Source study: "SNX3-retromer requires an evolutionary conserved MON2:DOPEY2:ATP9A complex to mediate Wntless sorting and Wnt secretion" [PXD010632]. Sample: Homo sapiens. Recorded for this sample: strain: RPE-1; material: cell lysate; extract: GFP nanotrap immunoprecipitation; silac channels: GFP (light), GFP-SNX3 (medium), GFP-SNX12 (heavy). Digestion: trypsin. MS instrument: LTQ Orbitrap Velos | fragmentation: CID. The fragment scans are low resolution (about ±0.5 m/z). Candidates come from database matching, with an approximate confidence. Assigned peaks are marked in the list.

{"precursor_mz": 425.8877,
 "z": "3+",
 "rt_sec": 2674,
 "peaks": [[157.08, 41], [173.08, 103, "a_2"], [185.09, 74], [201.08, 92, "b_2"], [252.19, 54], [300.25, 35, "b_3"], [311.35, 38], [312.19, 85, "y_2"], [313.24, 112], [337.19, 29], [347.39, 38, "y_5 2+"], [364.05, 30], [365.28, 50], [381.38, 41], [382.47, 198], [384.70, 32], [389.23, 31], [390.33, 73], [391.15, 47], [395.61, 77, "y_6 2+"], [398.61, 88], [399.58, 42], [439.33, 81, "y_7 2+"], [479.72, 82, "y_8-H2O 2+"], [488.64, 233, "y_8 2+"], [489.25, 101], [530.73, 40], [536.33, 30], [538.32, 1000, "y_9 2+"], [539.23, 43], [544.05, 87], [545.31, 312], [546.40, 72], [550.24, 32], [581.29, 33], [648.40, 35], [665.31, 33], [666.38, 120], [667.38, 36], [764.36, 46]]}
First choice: SLVVSPHEDMR(+6.02) - 99%
Chemical formula: C47[13C]6H88N16O18S
Theoretical neutral mass: 1274.6385 Da
Precursor error: +2.2 ppm
Intensity explained: 48%
Cleavages seen: 6 of 10
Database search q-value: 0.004
Protein match: Serine/threonine-protein kinase mTOR (MTOR, P42345)
Position in protein: 1641-1651
Species: Homo sapiens
Neutral mass: 1274.641 Da